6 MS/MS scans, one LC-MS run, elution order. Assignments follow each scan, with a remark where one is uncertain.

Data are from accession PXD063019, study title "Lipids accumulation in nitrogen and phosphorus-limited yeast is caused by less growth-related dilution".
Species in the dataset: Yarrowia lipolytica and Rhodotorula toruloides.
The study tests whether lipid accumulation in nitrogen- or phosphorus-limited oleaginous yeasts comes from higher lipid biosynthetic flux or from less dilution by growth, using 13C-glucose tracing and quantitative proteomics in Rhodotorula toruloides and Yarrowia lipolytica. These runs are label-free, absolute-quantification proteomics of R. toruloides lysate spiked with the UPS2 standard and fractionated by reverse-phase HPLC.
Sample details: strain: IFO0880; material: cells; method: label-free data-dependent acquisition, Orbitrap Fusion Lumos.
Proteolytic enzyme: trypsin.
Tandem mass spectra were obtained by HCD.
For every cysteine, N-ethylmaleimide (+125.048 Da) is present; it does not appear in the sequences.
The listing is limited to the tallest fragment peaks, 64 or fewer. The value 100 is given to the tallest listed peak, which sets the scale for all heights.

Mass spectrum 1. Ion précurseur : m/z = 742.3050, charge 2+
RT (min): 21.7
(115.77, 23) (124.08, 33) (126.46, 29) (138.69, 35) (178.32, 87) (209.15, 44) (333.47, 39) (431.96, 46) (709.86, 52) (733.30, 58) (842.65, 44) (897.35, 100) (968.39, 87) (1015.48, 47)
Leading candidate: SYAGHAGGGMSMSDR, 0.60
Precursor neutral mass: 1482.595 Da
Marked peaks: [(897.35, "y9"), (968.39, "y10"), (733.30, "prec-H2O²⁺")]

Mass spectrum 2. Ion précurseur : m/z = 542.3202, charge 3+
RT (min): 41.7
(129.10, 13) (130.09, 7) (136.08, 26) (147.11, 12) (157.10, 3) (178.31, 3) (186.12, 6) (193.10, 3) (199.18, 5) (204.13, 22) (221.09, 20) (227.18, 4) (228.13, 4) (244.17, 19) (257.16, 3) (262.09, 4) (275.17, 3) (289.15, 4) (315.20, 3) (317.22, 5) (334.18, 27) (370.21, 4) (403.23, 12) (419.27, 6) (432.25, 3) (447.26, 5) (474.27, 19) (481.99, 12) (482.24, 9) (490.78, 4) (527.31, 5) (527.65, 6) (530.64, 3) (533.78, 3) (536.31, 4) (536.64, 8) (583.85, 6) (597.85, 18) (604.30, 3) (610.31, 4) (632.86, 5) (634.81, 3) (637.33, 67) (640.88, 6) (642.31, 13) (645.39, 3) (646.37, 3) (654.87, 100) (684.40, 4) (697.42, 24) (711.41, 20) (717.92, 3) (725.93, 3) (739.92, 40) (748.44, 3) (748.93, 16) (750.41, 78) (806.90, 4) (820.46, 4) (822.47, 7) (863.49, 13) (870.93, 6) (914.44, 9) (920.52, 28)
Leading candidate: TRVRPEQITINIGK, 0.99
Calculated mass: 1623.9420 Da
Precursor neutral mass: 1623.939 Da
Order taken from the database: T1-R2, V3-R4, P5-E6, Q7-I8, T9-I10
Marked peaks: [(654.87, "b11²⁺"), (739.92, "b13²⁺"), (204.13, "y2"), (711.41, "b12²⁺"), (597.85, "b10²⁺"), (129.10, "y1-H2O"), (147.11, "y1"), (536.64, "prec-NH3³⁺"), (130.09, "y1-NH3"), (186.12, "y2-H2O"), (317.22, "y3"), (536.31, "prec-H2O³⁺"), (684.40, "y12²⁺"), (490.78, "b8²⁺"), (370.21, "b6²⁺"), (645.39, "y6"), (257.16, "b4²⁺")]
Apparently also in the isolation window: YGIIYAGAQK (2+), giving b2 221.09, y2 275.17, b3 334.18, y4 403.23, b4 447.26, y5 474.27, y6 637.33, y7 750.41, y8 863.49, y9 920.52

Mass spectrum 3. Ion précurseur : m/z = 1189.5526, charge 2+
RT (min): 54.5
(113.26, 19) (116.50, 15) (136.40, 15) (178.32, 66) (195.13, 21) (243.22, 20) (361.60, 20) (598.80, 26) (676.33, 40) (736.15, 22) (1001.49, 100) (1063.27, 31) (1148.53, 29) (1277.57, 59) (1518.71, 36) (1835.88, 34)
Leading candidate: EAGVSVSTEQIEM(+15.99)PLDEQGQSK, 0.60
Precursor neutral mass: 2377.091 Da
Marked peaks: [(1001.49, "y9"), (1277.57, "y11"), (676.33, "y6"), (1518.71, "y13"), (1148.53, "y10")]

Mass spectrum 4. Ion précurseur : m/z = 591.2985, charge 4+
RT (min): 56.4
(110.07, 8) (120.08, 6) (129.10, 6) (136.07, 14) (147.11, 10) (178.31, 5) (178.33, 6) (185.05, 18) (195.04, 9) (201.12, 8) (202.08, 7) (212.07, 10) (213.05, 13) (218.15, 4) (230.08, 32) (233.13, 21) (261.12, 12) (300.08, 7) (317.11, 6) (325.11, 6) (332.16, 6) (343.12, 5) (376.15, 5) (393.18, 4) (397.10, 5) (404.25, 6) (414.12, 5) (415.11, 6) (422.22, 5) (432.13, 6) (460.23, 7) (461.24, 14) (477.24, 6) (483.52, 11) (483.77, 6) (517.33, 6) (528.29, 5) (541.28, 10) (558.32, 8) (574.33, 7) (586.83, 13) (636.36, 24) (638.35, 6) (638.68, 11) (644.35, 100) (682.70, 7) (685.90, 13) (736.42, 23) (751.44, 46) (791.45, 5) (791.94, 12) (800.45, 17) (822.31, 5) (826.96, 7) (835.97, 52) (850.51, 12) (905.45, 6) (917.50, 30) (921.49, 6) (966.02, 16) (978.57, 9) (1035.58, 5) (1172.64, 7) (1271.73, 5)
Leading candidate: DNSDPYAQTVVGHQVPHLSGLK, 0.99
Calculated mass: 2361.1713 Da
Precursor neutral mass: 2361.165 Da
Order taken from the database: D1-N2, P16-H17, S19-L21
Marked peaks: [(644.35, "y18³⁺"), (835.97, "y16²⁺"), (751.44, "y7"), (230.08, "b2"), (917.50, "y17²⁺"), (636.36, "y12²⁺"), (736.42, "y14²⁺"), (233.13, "PY-CO internal"), (800.45, "y15²⁺"), (966.02, "y18²⁺"), (136.07, "immonium Y"), (586.83, "y11²⁺"), (685.90, "y13²⁺"), (213.05, "b2-NH3"), (261.12, "PY internal"), (850.51, "y8"), (791.94, "y15-NH3²⁺"), (212.07, "b2-H2O"), (147.11, "y1"), (978.57, "y9"), (558.32, "y10²⁺"), (201.12, "TV internal"), (110.07, "immonium H"), (1172.64, "y11"), (300.08, "b3-NH3"), (202.08, "a2"), (826.96, "y16-H2O²⁺"), (682.70, "y19³⁺"), (332.16, "PYA internal"), (129.10, "y1-H2O"), (415.11, "b4-NH3"), (432.13, "b4"), (404.25, "y4"), (517.33, "y5"), (317.11, "b3"), (376.15, "DPY internal"), (791.45, "y15-H2O²⁺"), (1271.73, "y12"), (414.12, "b4-H2O"), (422.22, "VGHQ internal")]

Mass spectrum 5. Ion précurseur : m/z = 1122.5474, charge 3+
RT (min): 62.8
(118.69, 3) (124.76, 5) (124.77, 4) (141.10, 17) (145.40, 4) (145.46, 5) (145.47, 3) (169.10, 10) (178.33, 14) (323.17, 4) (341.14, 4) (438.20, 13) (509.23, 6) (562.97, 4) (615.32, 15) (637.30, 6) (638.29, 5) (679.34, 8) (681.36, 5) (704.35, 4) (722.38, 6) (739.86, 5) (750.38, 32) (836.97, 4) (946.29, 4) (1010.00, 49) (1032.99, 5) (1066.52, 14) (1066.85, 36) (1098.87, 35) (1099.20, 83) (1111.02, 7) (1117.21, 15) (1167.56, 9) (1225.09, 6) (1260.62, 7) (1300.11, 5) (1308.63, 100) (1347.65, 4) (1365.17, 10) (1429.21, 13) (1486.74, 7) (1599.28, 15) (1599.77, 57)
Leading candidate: APPQDQLPANLSDPITSAASSRYPSADQQPSR, 0.90
Calculated mass: 3364.6284 Da
Source protein: Uncharacterized protein (FGENESH: predicted gene_1.249, A0A0K3C6B4)
Location: 262-293
Species: Rhodotorula toruloides
Precursor neutral mass: 3364.620 Da
Order taken from the database: P3-Q4, P8-N10, S12-D13, P14-A19, S20-D27, Q28-R32
Marked peaks: [(1308.63, "y25²⁺"), (1099.20, "y31³⁺ 13C"), (1010.00, "y19²⁺"), (1066.85, "y30³⁺ 13C"), (1098.87, "y31³⁺"), (750.38, "b7"), (141.10, "a2"), (615.32, "y5"), (1599.28, "y30²⁺"), (1066.52, "y30³⁺"), (438.20, "PPQD internal"), (1429.21, "y27²⁺"), (1365.17, "y26²⁺"), (169.10, "b2"), (1167.56, "y22²⁺"), (679.34, "PPQDQL internal"), (1486.74, "y28²⁺"), (1111.02, "y21²⁺"), (722.38, "a7"), (509.23, "b5"), (637.30, "b6"), (1300.11, "y25-NH3²⁺"), (739.86, "y13²⁺"), (341.14, "PQD internal"), (1347.65, "b13"), (323.17, "PPQ internal")]

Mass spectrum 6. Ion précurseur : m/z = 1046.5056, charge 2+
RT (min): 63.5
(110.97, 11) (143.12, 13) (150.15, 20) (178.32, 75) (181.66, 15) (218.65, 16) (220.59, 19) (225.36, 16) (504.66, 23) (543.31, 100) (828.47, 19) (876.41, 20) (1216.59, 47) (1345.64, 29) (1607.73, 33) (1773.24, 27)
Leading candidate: VNSAIDFESGEEGTIPEVAK, 0.60
Precursor neutral mass: 2090.997 Da
Marked peaks: [(543.31, "y5"), (1216.59, "y12"), (1607.73, "y15"), (1345.64, "y13"), (876.41, "b8")]